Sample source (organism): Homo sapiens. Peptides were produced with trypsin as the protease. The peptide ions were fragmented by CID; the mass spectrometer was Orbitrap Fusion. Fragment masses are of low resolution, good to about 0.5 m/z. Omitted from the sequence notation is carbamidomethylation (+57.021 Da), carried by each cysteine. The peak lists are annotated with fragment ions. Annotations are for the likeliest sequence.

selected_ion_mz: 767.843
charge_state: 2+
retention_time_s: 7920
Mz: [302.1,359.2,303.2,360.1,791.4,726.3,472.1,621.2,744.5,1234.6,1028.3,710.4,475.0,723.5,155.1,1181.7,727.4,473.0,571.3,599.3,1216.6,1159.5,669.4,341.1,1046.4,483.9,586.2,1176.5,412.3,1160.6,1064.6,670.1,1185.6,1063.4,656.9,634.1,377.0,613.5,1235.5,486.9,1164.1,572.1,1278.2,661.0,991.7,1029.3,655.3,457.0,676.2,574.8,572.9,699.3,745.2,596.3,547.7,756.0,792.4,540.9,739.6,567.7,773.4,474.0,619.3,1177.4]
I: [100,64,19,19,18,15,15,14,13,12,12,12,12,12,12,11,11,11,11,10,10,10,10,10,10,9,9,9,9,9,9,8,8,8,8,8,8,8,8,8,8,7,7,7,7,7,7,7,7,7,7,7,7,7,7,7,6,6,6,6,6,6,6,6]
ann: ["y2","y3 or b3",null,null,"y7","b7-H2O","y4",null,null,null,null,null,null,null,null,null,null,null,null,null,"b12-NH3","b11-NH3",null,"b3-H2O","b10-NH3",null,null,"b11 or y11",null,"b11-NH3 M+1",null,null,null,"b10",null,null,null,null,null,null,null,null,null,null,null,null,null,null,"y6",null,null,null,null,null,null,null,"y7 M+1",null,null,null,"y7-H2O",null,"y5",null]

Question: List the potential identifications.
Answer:
1) ENDASNIDGFLGPW - firm, 99%

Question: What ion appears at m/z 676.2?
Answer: m/z: 676.2 | Ion: y6 | Description: the last 6 residues (GFLGPW), charge 1+

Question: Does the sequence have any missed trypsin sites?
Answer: No site was missed.

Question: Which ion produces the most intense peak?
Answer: The signal at m/z 302.1 corresponds to y2, namely the last 2 residues (PW), charge 1+.

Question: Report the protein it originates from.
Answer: Pre-mRNA-processing factor 17 (CDC40, O60508), residues 183 to 196.